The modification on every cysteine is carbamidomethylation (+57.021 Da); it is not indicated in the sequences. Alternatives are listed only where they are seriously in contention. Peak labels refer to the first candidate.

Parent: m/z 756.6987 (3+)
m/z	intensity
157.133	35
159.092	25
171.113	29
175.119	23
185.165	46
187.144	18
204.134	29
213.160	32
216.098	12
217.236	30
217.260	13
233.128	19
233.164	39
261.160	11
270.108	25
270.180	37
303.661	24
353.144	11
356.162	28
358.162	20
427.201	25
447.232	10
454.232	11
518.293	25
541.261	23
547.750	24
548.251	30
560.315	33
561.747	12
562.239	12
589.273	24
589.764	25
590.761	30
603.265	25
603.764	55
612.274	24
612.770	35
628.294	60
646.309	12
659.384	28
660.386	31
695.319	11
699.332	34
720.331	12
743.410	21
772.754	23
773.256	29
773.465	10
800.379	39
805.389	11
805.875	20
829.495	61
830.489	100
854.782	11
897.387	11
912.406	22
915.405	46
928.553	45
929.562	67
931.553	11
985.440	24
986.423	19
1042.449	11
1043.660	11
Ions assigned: 185.165 (a2), 204.134 (y2), 213.160 (b2), 270.180 (b3), 518.293 (y5)
Sequence: VIGMPGDTITYENDMLSINGK (toss-up)
Measured neutral mass: 2267.074 Da

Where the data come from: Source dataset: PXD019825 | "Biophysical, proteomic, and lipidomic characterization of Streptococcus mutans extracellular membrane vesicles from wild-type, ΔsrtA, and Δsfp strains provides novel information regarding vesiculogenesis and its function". The sample was prepared from Streptococcus mutans serotype C. Recorded for this sample: material: cytoplasmic membrane; medium: Terleckyj defined medium; genotype: wild type. Cleavage enzyme: trypsin. Recorded on Q Exactive HF.